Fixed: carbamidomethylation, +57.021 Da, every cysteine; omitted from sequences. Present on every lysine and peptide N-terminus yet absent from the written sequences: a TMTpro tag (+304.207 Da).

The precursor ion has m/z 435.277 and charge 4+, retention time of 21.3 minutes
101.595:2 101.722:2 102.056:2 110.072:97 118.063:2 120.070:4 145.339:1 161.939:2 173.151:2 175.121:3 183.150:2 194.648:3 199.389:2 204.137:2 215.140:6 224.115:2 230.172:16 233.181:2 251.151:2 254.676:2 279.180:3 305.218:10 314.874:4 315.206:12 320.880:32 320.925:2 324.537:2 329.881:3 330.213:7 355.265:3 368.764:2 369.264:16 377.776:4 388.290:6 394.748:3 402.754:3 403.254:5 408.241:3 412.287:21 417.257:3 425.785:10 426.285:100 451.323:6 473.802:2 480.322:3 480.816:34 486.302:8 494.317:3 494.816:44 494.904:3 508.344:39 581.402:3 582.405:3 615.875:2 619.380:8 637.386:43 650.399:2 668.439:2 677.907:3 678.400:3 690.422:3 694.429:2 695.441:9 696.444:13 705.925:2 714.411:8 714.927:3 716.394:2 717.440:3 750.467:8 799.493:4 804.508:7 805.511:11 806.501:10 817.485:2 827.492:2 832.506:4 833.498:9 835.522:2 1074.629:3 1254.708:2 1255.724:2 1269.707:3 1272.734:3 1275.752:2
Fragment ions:
102.06: imm. E
110.07: imm. H
251.15: y6^4
254.68: y2^2
305.22: intact tag
330.21: b3^3
369.26: b1^2
426.29: b2^2
451.32: y1
486.30: b3-17^2
494.82: b3^2
508.34: y2
615.88: b5^2
619.38: y3-18
637.39: y3
750.47: y4
Possible peptides:
* KNHLEGK | 0.99
Chemical formula: C59[13C]21H135N15[15N]6O20
Intensity explained: 53%
Bond coverage: 6 of 6
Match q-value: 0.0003
Protein's organism: Mus musculus
Neutral mass: 1737.079 Da

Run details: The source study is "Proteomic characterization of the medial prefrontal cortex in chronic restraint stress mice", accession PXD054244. The biological material was derived from Mus musculus. Digestion protease: trypsin. Source instrument: Orbitrap Fusion Lumos.